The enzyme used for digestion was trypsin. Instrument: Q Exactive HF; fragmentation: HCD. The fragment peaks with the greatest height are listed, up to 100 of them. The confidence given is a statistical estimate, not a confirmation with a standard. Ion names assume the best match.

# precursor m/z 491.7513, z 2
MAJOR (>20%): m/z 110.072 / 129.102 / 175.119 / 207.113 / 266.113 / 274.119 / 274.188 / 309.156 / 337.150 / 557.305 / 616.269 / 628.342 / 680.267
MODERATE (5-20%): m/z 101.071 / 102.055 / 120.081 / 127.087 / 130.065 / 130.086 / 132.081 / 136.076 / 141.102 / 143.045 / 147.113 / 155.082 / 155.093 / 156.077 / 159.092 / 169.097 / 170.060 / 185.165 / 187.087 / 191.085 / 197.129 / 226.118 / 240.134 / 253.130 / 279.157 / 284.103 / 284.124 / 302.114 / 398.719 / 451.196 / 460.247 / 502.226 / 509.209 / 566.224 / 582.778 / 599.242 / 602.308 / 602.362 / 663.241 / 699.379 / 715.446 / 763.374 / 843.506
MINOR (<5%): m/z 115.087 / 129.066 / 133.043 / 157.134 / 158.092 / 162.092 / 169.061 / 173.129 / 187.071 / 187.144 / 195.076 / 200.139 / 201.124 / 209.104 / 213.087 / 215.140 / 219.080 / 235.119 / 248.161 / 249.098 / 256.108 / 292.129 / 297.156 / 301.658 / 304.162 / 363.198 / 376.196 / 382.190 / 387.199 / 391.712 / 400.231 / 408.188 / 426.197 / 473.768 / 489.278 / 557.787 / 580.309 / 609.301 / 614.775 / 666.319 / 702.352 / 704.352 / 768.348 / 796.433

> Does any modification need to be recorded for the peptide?
No, there is none to report.

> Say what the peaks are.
[(175.119, "y1 +R"), (274.188, "y2 +V"), (460.247, "y4 +AD"), (557.305, "y5 +P"), (279.157, "y5++"), (628.342, "y6 +A"), (699.379, "y7 +A"), (796.433, "y8 +P"), (398.719, "y8++"), (187.071, "b2 +EG"), (284.124, "b3 +P"), (426.197, "b5 +AA"), (158.092, "y1-NH3"), (169.061, "b2-H2O"), (266.113, "b3-H2O"), (337.150, "b4-H2O"), (408.188, "b5-H2O"), (102.055, "a1"), (226.118, "internal GPA"), (240.134, "internal PAA"), (297.156, "internal GPAA")]

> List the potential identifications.
EGPAAPADVR, probability 99%

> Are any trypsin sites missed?
No missed sites.

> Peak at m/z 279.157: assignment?
The m/z 279.157 peak is y5++, meaning the last 5 residues (PADVR), charge 2+.